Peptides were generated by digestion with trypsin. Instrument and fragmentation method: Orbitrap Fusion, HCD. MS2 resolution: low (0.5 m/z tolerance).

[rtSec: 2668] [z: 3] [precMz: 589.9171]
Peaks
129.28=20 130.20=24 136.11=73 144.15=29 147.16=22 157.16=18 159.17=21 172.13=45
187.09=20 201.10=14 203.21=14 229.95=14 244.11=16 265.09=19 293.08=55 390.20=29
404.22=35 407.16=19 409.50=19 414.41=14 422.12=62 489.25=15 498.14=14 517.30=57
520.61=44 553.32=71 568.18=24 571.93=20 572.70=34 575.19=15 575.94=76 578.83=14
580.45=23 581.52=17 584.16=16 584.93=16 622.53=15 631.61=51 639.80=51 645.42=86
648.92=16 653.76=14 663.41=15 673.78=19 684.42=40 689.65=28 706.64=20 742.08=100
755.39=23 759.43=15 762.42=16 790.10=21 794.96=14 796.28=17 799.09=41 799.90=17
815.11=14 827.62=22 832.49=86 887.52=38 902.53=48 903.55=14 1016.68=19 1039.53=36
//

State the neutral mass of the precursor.
Evaluating 3 × (m/z − 1.00728) gives 1766.729 Da.

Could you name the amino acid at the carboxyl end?
That is lysine (K).

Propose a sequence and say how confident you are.
1) NGNDAEQHFSDYGWK (confidence 99%)

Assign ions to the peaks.
y1 +K 147.16 | y3 +GW 390.20 | y4 +Y 553.32 | y6 +SD 755.39 | y7 +F 902.53 | y8 +H 1039.53 | y8++ 520.61 | y10++ +EQ 648.92 | y11++ +A 684.42 | y12++ +D 742.08 | y13++ +N 799.09 | y14++ +G 827.62 | b2 +NG 172.13 | a2 144.15 | Y immonium 136.11 | W immonium 159.17 | y7 isotope 903.55

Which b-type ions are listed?
b2.

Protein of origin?
Calcium-binding protein (BK022_23695, A0A1S1NVS5), residues 259 to 273 (not unique: other genes encoding it, 1).

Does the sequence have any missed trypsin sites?
Missed cleavages: none.

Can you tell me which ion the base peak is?
The ion at m/z 742.08 is y12++, corresponding to the last 12 residues (DAEQHFSDYGWK), charge 2+.